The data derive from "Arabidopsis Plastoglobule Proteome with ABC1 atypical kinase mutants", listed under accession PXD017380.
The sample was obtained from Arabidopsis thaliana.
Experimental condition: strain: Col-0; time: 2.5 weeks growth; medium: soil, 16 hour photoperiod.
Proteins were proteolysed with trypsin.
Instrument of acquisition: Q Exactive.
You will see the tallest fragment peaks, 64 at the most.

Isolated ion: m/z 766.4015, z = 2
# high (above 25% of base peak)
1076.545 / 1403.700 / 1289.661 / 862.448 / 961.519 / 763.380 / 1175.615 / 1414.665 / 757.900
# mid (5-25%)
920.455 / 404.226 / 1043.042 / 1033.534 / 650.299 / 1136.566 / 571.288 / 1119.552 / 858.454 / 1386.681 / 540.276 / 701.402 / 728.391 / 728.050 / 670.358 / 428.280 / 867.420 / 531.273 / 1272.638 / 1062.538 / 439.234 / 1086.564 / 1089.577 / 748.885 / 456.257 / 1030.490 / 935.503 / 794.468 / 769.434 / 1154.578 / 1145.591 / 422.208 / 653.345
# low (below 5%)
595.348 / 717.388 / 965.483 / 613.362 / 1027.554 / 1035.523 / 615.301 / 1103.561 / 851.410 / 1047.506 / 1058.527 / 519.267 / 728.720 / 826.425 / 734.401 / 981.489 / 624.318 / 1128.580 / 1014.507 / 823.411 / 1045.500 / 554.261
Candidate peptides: {"KNNVDVVIMDTAGR": 0.99}
PTMs: none
Molecular formula: C63H110N20O22S
Calculated monoisotopic mass: 1530.7824 Da
Mass error: +3.9 ppm
Bond coverage: 9 of 13
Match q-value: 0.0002
Order taken from the database: M9-D10, T11-R14
Interpreted peaks:
m/z 404.226: y4
m/z 439.234: b4-NH3
m/z 456.257: b4
m/z 554.261: b5-NH3
m/z 571.288: b5
m/z 650.299: y6
m/z 670.358: b6
m/z 757.900: precursor-NH3++
m/z 763.380: y7
m/z 769.434: b7
m/z 862.448: y8
m/z 961.519: y9
m/z 1058.527: y10-H2O
m/z 1076.545: y10
m/z 1128.580: b10
m/z 1175.615: y11
m/z 1272.638: y12-NH3
m/z 1289.661: y12
m/z 1386.681: y13-NH3
m/z 1403.700: y13